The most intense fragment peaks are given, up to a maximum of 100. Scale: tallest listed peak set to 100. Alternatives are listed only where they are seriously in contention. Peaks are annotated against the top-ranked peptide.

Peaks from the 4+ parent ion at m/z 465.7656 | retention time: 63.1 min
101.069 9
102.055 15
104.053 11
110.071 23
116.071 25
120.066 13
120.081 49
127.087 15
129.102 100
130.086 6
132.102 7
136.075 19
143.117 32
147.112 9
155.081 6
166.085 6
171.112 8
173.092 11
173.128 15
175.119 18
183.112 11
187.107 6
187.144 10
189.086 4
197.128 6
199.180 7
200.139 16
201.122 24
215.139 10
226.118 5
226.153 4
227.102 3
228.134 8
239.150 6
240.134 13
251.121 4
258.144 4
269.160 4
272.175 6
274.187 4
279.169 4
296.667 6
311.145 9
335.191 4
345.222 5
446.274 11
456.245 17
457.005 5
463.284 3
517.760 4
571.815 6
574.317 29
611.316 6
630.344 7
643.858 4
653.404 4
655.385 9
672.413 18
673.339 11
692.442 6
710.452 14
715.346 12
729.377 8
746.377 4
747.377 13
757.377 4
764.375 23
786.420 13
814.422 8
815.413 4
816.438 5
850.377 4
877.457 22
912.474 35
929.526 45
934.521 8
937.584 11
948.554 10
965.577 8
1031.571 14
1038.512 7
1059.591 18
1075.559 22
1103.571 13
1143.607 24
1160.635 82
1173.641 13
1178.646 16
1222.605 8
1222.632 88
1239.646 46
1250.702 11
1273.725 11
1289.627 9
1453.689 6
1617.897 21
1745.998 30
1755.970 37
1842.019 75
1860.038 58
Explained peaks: 175.119 [y1], 274.187 [y2], 345.222 [y3], 446.274 [y4], 1059.591 [y9], 1160.635 [y10], 1273.725 [y11], 1617.897 [y14], 1745.998 [y15], 1173.641 [b10], 643.858 [b11(2+)], 1143.607 [y10-17], 571.815 [y10-18(2+)], 226.118 [b2-17], 1860.038 [parent], 102.055 [Imm-E]
Call: NKRSTITSREIQTAVR
Match confidence: near certain
Formula: C76H138N28O26
Precursor mass error: -0.2 ppm
Cleavages seen: 11 of 15
Residues whose order the peaks leave open: R3-T5, S8-E10

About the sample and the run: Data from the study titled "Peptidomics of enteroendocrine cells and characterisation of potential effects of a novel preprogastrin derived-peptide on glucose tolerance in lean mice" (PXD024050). The biological material was derived from Mus musculus. No digest: the peptides were measured without adding a protease. What were the spectra measured on? Q Exactive.